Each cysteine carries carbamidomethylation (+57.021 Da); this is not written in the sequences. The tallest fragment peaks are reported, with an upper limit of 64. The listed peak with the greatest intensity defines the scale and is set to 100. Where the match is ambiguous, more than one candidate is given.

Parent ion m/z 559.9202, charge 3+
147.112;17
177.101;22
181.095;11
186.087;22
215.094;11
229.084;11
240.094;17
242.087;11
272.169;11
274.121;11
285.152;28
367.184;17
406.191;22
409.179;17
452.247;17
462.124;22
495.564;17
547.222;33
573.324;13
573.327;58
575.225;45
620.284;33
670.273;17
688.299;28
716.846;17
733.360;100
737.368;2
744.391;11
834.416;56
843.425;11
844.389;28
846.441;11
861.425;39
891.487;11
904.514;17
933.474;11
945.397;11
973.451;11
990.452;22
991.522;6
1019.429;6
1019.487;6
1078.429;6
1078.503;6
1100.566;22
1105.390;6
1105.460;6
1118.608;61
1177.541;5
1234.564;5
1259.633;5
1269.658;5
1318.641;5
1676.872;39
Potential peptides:
1. LCDDALEQCPTVEK, probability 0.90
Formula: C68H112N18O27S2 | Theoretical neutral mass: 1676.7386 Da | Precursor error: +0.1 ppm | Matched intensity: 27% | Backbone bonds with an ion: 6 of 13 | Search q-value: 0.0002 | Observed mass: 1676.739 Da
Fragment matches: 147.11 -> y1, 274.12 -> b2, 367.18 -> y6(2+), 573.32 -> y5, 688.30 -> b6, 733.36 -> y6, 844.39 -> y7-NH3, 861.43 -> y7, 945.40 -> b8, 990.45 -> y8

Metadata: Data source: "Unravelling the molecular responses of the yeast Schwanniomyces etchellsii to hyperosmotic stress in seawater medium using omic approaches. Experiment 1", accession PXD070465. Sample details: organism: Schwanniomyces etchellsii; strain: CECT 11406; material: yeast cells. Digestion: trypsin. Measured on TripleTOF 6600+.